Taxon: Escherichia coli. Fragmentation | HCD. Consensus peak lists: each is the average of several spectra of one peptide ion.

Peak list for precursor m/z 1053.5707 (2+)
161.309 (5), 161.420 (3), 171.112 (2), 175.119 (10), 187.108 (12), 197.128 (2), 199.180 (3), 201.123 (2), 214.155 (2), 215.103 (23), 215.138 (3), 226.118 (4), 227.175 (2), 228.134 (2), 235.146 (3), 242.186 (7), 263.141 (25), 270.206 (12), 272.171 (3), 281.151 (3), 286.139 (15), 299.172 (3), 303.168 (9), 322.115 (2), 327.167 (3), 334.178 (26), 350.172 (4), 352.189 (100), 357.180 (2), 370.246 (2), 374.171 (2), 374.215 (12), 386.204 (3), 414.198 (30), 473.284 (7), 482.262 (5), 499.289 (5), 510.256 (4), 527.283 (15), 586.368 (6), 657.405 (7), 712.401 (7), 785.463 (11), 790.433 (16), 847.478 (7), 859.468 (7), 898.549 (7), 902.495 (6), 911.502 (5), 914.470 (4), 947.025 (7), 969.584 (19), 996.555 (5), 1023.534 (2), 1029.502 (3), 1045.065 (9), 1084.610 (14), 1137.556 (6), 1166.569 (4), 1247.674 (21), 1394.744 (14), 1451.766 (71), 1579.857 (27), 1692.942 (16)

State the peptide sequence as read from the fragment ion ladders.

The 2+ precursor ion, m/z 1053.5707, has neutral mass 2105.127 Da.

y ladder (C-terminus first), start = water + proton (19.018):
y1 175.119: +156.101 = R
y3 374.215: +199.096 = a gap, perhaps A + Q
y4 473.284: +99.069 = V
y5 586.368: +113.084 = L/I
y6 657.405: +71.037 = A
y7 785.463: +128.058 = Q
y8 898.549: +113.086 = L/I
y9 969.584: +71.035 = A
y10 1084.610: +115.026 = D
y11 1247.674: +163.064 = Y
y12 1394.744: +147.070 = F
y13 1451.766: +57.022 = G
y14 1579.857: +128.091 = K
y15 1692.942: +113.085 = L/I
Step from the last y ion to MH+: 413.19 = an open gap

b series from the N-terminal end, starting value H+ (1.007):
b2 215.103: +214.096 = a gap, perhaps D + V
b3 286.139: +71.036 = A
b4 414.198: +128.059 = Q
b5 527.283: +113.085 = L/I
b7 712.401: +185.118 = a gap, perhaps G + K
b8 859.468: +147.067 = F
b10 1137.556: +278.088 = a gap, perhaps D + Y, or M + M(+15.99)

Combined: [214.096 Da]AQLKGFYDALQALV[199.096 Da]R. These steps give only the mass of each gap. Any L could be I.

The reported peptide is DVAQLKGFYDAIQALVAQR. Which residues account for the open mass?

Gap 214.096 -> DV (214.095)
Gap 199.096 -> AQ (199.096)
The peptide's calculated mass is 2105.127 Da.

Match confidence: 0.99
Matched peaks: internal-VA = 171.11, y(1)+ = 175.12, a(2)+ = 187.11, b(2)+ = 215.10, internal-LK = 242.19, b(3)+ = 286.14, internal-VAQ = 299.17, internal-QLK = 370.25, y(3)+ = 374.22, a(4)+ = 386.20, b(4)+ = 414.20, y(4)+ = 473.28, a(5)+ = 499.29, b(5)-NH3+ = 510.26, b(5)+ = 527.28, y(5)+ = 586.37, y(6)+ = 657.41, b(7)+ = 712.40, y(7)+ = 785.46, y(14)++ = 790.43, b(8)+ = 859.47, y(8)+ = 898.55, y(9)+ = 969.58, precursor-NH3++ = 1045.07, y(10)+ = 1084.61, b(10)+ = 1137.56, y(11)+ = 1247.67, y(12)+ = 1394.74, y(13)+ = 1451.77, y(14)+ = 1579.86, y(15)+ = 1692.94